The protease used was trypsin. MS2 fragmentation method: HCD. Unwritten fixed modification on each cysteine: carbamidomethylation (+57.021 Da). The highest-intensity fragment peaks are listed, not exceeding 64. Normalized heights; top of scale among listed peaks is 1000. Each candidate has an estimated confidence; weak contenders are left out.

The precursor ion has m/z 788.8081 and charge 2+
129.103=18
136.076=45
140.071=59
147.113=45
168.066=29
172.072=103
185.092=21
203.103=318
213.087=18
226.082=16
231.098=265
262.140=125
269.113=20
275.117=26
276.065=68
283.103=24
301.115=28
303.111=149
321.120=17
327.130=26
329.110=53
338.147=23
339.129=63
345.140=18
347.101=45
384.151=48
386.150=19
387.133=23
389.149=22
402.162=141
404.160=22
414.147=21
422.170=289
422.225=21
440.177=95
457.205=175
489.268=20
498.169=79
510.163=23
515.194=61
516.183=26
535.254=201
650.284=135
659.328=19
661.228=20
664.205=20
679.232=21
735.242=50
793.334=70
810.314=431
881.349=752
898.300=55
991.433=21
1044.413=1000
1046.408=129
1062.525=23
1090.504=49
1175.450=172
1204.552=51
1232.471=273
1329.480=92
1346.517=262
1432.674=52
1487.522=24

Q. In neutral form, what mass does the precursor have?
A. Mass (neutral) 1575.602 Da, computed as (m/z − 1.00728) × 2.

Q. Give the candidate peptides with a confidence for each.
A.
- TENGMYACDLCDK, 99%

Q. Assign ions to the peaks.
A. y1-H2O = 129.103 | imm Y = 136.076 | y1 = 147.113 | int. NG = 172.072 | a2 = 203.103 | b2-H2O = 213.087 | b2 = 231.098 | y2 = 262.140 | int. CD = 276.065 | int. ENG-H2O = 283.103 | int. ENG = 301.115 | int. NGM = 303.111 | b3-H2O = 327.130 | b3 = 345.140 | int. ACD = 347.101 | b4-H2O = 384.151 | int. CDL = 389.149 | b4 = 402.162 | y3-H2O = 404.160 | y3 = 422.170 | int. YACD = 510.163 | b5-H2O = 515.194 | y4 = 535.254 | y5 = 650.284 | y6 = 810.314 | y7 = 881.349 | y8 = 1044.413 | y9 = 1175.450 | y10 = 1232.471 | y11-NH3 = 1329.480 | y11 = 1346.517

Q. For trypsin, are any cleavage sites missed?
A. None were missed.

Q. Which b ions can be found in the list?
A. b2, b3 and b4.

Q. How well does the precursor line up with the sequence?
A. theoretical_mz=788.8075; error=+0.8 ppm.

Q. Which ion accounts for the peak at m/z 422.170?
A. At m/z 422.170 the ion is y3, which denotes the last 3 residues (CDK), charge 1+.